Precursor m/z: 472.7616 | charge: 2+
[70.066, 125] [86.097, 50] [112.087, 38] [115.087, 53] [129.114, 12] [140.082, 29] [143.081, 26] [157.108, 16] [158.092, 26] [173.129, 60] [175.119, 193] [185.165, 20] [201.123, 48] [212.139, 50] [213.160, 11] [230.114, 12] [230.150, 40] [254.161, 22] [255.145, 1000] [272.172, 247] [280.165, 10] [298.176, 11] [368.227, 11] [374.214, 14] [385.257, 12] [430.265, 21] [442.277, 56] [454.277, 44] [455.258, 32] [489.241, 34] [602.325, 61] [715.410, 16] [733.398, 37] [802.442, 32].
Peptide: AASLLDQAR - 99%
Modified residues: none
Elemental formula: C39H69N13O14
Theoretical neutral mass: 943.5087 Da
Precursor mass error: -0.0 ppm
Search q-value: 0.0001
Protein: Putative Uncharacterized membrane-associated protein (NVIE_015120, A0A060HRC9)
Location: 295-303
Protein's organism: Nitrososphaera viennensis
Fragment matches: 175.119 [y(1)] | 374.214 [y(3)] | 489.241 [y(4)] | 602.325 [y(5)] | 715.410 [y(6)] | 802.442 [y(7)] | 143.081 [b(2)] | 230.114 [b(3)] | 157.108 [y(1)-H2O] | 158.092 [y(1)-NH3] | 115.087 [a(2)] | 86.097 [imm(L/I)] | 112.087 [imm(R-NH3)] | 129.114 [imm(R)]

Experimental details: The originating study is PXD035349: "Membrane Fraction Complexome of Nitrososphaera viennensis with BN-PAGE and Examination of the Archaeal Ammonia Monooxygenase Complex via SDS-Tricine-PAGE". Origin (species): Nitrososphaera viennensis EN76. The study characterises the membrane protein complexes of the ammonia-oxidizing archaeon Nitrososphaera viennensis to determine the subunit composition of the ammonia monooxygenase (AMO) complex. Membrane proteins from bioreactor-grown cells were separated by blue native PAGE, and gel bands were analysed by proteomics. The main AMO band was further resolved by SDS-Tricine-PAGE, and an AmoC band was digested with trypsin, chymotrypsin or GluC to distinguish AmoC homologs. The sample: strain: EN76; material: membrane fraction; medium: freshwater medium with ammonium chloride and pyruvate; setting: continuous bioreactor culture; extract: n-dodecyl-beta-D-maltoside solubilised membrane proteins, gel bands. Protein cleavage by trypsin. Which instrument? Q Exactive HF. Fragment m/z values are singly charged equivalents where a charge could be assigned, and as recorded otherwise.